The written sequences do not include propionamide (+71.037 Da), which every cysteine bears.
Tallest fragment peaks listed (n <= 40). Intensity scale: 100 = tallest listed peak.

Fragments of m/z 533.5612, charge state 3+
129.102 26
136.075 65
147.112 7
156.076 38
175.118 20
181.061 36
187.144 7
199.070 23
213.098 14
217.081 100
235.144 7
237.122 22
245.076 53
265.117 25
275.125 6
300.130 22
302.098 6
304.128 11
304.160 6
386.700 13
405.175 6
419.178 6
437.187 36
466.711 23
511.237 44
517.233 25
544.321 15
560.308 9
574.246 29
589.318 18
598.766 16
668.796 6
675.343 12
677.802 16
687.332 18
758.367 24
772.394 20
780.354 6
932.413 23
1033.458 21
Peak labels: 136.075 immonium Y; 156.076 y1; 213.098 y2; 217.081 a2; 237.122 int. TY-28; 245.076 b2; 265.117 int. TY; 275.125 int. HH; 300.130 y3; 302.098 b3; 419.178 y4-18; 437.187 y4; 466.711 y8^2; 517.233 y9^2; 574.246 y5; 598.766 y10^2; 668.796 y12-18^2; 677.802 y12^2; 687.332 y6; 758.367 y7; 932.413 y8; 1033.458 y9
Possible identities: {"DEGTYTCALHHSGH": "firm, 99%"}
Specificity: one end was not made by the enzyme

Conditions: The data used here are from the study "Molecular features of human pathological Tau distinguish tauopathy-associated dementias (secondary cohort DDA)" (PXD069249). Sample: Homo sapiens. Conditions of this sample: material: brain tissue, Brodmann area 39; extract: sarkosyl-insoluble fraction; clinical group: corticobasal degeneration. The digestion used trypsin. The peptide ions were fragmented by HCD; the mass spectrometer was Q Exactive HF.